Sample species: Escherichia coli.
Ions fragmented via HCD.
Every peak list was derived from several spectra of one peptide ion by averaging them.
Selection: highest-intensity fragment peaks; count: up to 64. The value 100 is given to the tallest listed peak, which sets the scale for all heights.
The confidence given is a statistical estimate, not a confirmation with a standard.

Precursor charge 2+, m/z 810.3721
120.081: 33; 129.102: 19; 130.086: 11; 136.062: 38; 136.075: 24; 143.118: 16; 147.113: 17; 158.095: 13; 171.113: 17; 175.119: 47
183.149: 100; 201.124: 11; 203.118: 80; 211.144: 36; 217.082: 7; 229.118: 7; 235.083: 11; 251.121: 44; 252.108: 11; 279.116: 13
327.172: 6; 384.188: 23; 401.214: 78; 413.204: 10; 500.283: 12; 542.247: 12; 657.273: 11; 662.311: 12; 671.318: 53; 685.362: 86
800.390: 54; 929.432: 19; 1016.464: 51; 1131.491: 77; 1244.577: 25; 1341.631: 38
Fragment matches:
- y1, 175.12
- y3, 401.21
- y4, 500.28
- y6, 685.36
- y7, 800.39
- y8, 929.43
- y9, 1016.46
- y10, 1131.49
- y11, 1244.58
- y12, 1341.63
- y12(2+), 671.32
- b2, 279.12
- y3-NH3, 384.19
- y12-H2O(2+), 662.31
- a2, 251.12
- int(PL-CO), 183.15
- int(LD-CO), 201.12
- int(PL), 211.14
- int(SE), 217.08
- int(LD), 229.12
- int(PLDS), 413.20
- int(PLDSE), 542.25
- int(PLDSEN[Deamidated]), 657.27
- imm F, 120.08
Ranked matches: {"FMPLDSEN[Deamidated]GQVPER": "99%"}
Mods: deamidation on N8
Elemental formula: C69H106N18O25S
Calculated mass: 1618.7297 Da